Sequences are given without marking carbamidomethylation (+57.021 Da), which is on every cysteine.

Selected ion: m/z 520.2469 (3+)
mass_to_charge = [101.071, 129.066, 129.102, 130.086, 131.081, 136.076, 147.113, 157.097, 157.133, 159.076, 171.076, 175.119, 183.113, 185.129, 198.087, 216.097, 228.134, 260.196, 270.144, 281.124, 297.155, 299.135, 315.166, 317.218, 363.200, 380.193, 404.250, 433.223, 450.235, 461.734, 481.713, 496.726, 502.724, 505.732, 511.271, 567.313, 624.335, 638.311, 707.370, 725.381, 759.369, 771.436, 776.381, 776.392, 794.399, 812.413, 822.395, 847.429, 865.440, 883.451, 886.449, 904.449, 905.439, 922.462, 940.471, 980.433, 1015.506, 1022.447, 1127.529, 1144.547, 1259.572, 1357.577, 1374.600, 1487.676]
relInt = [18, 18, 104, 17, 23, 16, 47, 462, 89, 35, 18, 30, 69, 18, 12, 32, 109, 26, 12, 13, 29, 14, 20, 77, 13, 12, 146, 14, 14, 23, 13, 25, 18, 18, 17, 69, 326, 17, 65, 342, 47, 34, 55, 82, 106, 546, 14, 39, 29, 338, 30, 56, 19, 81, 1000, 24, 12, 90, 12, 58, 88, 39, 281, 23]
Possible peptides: {"AIDDEEDRFHGVR": 0.90}
Modifications: none
Share of listed intensity explained: 12%
Bonds covered: 7 of 12
Measured neutral mass: 1557.719 Da
Peak annotations: 157.133 a(2) | 175.119 y(1) | 185.129 b(2) | 771.436 y(6) | 1015.506 y(8) | 1127.529 y(9)-NH3 | 1144.547 y(9) | 1259.572 y(10) | 1357.577 y(11)-NH3 | 1374.600 y(11) | 1487.676 y(12)

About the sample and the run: Sample conditions: material: cells. Digestion protease: trypsin. The mass spectrometer was Orbitrap Fusion Lumos.